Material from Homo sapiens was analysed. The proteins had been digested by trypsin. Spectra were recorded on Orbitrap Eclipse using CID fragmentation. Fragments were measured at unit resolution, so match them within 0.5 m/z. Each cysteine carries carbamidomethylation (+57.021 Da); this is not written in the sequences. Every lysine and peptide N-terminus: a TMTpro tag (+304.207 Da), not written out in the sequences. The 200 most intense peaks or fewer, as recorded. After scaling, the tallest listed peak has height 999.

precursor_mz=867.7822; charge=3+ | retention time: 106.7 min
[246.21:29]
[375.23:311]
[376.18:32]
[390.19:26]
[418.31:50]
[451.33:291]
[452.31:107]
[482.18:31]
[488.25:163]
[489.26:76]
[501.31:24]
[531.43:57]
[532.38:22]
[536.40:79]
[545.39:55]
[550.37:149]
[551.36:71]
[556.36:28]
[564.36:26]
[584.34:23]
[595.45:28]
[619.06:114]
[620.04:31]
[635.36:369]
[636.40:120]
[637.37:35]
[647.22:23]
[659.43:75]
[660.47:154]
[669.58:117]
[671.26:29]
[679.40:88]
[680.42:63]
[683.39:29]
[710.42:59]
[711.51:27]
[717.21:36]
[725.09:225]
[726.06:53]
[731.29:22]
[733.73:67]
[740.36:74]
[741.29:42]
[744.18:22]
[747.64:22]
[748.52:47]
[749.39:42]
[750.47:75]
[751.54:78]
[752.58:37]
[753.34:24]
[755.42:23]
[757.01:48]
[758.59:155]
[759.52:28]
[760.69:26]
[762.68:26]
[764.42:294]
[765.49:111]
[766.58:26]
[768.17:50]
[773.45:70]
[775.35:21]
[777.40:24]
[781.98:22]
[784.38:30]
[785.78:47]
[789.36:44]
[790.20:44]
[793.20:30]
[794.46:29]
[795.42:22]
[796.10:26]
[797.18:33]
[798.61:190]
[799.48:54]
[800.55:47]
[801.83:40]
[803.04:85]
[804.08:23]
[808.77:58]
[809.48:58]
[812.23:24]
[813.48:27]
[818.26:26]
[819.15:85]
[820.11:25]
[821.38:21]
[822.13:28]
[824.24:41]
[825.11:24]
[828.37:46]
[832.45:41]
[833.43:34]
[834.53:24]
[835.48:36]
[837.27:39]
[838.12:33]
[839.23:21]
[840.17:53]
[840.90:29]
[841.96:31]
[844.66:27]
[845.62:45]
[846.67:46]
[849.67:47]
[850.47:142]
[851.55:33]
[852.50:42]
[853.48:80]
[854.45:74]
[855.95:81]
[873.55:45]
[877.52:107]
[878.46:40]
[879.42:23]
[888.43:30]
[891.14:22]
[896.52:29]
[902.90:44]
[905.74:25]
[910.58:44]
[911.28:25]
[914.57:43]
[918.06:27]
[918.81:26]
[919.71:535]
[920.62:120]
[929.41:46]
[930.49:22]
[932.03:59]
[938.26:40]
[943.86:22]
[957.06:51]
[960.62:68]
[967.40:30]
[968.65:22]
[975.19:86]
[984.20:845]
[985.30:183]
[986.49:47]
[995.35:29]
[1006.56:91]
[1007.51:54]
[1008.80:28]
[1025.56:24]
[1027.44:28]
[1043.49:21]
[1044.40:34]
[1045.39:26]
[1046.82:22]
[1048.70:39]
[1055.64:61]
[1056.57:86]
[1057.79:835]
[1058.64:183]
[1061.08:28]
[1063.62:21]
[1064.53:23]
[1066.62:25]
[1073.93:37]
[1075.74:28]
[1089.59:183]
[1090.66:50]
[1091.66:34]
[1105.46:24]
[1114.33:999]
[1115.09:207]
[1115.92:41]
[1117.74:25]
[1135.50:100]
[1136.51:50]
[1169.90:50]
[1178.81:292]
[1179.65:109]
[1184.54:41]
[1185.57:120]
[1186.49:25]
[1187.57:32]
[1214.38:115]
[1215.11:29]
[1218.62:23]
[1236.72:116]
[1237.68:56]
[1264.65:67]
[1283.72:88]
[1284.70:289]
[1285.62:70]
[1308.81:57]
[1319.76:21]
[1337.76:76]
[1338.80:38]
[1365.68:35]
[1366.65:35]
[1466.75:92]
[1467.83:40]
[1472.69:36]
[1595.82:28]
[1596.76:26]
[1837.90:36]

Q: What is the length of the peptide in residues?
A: Peptide length = 19 residues.

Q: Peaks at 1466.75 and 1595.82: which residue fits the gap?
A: The separation is 129.07, consistent with glutamate (E) at residue mass 129.04.

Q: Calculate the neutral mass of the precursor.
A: The calculation (m/z − 1.00728) × 3 returns 2600.325 Da.

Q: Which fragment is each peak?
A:
  246.21 y2
  375.23 y3
  488.25 y4
  635.36 y5
  764.42 y6
  877.52 y7
  1006.56 y8
  1135.50 y9
  1264.65 y10
  1365.68 y11
  418.31 b1
  531.43 b2
  659.43 b3
  758.59 b4
  873.55 b5
  960.62 b6
  1089.59 b7
  1236.72 b8
  619.06 b8++
  1337.76 b9
  669.58 b9++
  1466.75 b10
  1595.82 b11
  798.61 b11++
  1837.90 b13
  919.71 b13++
  984.20 b14++
  1057.79 b15++
  1114.33 b16++
  1178.81 b17++
  1214.38 b18++
  855.95 y14-H2O++
  660.47 b9-H2O++
  725.09 b10-H2O++
  975.19 b14-H2O++
  376.18 y3 13C
  532.38 b2 13C
  636.40 y5 13C
  759.52 b4 13C
  765.49 y6 13C
  878.46 y7 13C
  1007.51 y8 13C
  1090.66 b7 13C
  1136.51 y9 13C
  1237.68 b8 13C
  1338.80 b9 13C
  1366.65 y11 13C
  1467.83 b10 13C
  1596.76 b11 13C

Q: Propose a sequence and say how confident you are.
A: LLQVDSEFTEEEIEFLEAR - high

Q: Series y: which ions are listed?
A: y2, y3, y4, y5, y6, y7, y8, y9, y10 and y11.